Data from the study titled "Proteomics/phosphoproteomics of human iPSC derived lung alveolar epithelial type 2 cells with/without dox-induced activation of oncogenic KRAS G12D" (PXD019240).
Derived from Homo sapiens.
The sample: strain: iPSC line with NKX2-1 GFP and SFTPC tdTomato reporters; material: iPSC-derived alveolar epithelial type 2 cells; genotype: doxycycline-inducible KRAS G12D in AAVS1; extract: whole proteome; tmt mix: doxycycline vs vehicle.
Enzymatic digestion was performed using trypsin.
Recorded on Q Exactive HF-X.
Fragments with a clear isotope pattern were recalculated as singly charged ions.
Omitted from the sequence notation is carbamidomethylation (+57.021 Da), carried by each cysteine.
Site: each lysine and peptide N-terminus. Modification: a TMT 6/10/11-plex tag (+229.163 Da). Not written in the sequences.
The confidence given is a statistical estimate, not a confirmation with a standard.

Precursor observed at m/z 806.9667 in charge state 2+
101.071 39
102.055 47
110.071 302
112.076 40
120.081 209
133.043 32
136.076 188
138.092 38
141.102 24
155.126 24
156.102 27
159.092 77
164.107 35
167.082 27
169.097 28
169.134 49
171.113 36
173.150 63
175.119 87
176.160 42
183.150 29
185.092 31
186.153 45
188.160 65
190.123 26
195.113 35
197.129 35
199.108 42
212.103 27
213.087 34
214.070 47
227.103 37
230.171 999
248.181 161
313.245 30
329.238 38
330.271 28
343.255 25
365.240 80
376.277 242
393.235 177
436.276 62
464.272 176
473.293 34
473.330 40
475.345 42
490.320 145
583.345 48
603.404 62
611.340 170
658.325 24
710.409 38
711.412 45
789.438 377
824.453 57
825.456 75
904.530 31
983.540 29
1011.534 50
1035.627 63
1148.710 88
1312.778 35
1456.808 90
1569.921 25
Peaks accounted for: y1 (376.277) | y2 (490.320) | y3 (603.404) | b1 (393.235) | b2 (464.272) | b3 (611.340) | b4 (710.409) | b5 (824.453) | y2-NH3 (473.293) | a1 (365.240) | a2 (436.276) | a3 (583.345) | F immonium (120.081) | Y immonium (136.076) | W immonium (159.092) | intact tag (230.171)
Peptide candidates:
1. YAFVNWINK (0.99)
PTMs: only the fixed ones
Formula: C73[13C]8H119N15[15N]2O17
Bonds covered: 8 of 8
Neutral mass: 1611.919 Da
Residues whose order the peaks leave open: none